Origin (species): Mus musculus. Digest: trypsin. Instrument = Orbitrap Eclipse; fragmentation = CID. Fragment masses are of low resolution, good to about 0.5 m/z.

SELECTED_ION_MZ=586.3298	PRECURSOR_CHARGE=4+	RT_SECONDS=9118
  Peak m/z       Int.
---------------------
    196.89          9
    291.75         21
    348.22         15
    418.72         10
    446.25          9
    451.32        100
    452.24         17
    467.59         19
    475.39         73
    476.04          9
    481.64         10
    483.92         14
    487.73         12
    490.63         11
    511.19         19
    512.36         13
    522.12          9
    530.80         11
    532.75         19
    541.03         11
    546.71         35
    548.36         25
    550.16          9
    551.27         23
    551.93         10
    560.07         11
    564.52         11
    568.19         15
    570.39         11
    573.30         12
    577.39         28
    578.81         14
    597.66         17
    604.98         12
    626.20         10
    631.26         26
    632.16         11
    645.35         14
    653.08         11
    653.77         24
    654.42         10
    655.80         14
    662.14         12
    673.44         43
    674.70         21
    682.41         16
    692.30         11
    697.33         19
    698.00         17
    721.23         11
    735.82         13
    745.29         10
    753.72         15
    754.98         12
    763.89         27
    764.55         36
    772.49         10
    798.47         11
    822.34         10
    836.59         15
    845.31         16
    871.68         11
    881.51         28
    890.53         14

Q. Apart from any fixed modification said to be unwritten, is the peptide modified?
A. Modified: yes (a TMTpro tag on the N-terminus and a TMTpro tag on K15).

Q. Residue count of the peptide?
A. Length: 15 residues.

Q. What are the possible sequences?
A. (+304.21)-SIPAYLAETLYYAMK(+304.21) (99%)

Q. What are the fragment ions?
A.
451.32  y_1
452.24  y_1 iso1
475.39  b_6(2+)
511.19  b_7(2+)
546.71  y_6(2+)
597.66  y_7(2+)
626.20  b_9(2+)
662.14  y_8(2+)
673.44  b_4
682.41  b_10(2+)
697.33  y_9(2+)
763.89  b_11(2+)
798.47  y_4-H2O
836.59  b_5

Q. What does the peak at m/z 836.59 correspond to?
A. The signal at m/z 836.59 corresponds to b_5, namely the first 5 residues (SIPAY), charge 1+.